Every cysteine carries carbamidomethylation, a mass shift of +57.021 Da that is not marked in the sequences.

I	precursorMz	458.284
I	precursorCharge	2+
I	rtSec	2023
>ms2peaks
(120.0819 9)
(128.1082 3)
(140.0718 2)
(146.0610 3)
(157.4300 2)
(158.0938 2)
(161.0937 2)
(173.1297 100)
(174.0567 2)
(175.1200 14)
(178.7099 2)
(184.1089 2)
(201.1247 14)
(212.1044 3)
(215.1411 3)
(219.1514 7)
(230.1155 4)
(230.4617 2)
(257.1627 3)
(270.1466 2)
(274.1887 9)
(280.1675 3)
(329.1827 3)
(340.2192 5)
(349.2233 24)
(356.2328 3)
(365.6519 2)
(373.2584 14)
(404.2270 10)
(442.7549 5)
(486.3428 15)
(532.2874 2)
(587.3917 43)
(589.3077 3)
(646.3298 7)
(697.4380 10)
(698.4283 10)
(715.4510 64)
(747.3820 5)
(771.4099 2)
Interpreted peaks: y1-17 at 158.0938 | a2 at 173.1297 | y1 at 175.1200 | b2 at 201.1247 | QT-18 internal at 212.1044 | TI internal at 215.1411 | QT internal at 230.1155 | y2-17 at 257.1627 | y2 at 274.1887 | b3 at 329.1827 | y6-18^2 at 349.2233 | y3-17 at 356.2328 | y3 at 373.2584 | y4 at 486.3428 | y5 at 587.3917 | y6-18 at 697.4380 | y6-17 at 698.4283 | y6 at 715.4510
Peptide call: SIQTIVVR
Match probability: 99%
Other candidates: -
Mods: none
Elemental formula: C40H74N12O12
Share of listed intensity explained: 80%
Protein: Protein purity of essence (LOC113494523, A0A7E5VK81)
Residues: 2455-2462
Protein's organism: Trichoplusia ni

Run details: Taxon: Trichoplusia ni. Recorded for this sample: strain: High Five cells; material: purified recombinant human UBR4/KCMF1/CALM1 complex with copurified insect proteins; extract: HisTrap affinity and size-exclusion purification. The peptides result from digestion with trypsin. The mass spectrometer used was Orbitrap Exploris 480, with HCD as the fragmentation method.